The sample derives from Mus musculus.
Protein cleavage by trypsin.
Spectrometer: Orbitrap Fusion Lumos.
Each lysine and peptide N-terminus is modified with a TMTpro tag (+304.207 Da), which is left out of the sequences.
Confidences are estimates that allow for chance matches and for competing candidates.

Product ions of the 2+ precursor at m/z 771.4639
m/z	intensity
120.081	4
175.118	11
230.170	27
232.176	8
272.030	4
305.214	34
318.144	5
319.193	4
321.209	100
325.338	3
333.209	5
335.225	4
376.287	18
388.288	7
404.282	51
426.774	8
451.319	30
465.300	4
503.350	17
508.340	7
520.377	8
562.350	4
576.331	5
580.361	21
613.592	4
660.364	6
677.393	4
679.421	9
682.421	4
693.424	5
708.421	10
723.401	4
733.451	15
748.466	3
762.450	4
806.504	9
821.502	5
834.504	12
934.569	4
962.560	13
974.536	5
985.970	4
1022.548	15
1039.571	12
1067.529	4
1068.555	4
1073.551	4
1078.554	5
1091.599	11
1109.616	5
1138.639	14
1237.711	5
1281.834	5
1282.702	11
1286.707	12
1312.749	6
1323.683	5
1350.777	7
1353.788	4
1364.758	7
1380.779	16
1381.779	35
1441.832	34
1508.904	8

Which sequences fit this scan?
VVW(+31.99)LQEK
Est. probability: 0.90

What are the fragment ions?
451.32 = y(1) | 580.36 = y(2) | 708.42 = y(3) | 821.50 = y(4) | 1039.57 = y(5) | 1138.64 = y(6) | 404.28 = b(1) | 503.35 = b(2) | 834.50 = b(4) | 962.56 = b(5) | 1091.60 = b(6) | 562.35 = y(2)-H2O | 1022.55 = y(5)-NH3 | 376.29 = a(1) | 693.42 = a(3) | 806.50 = a(4) | 934.57 = a(5) | 762.45 = parent-H2O++ | 305.21 = whole tag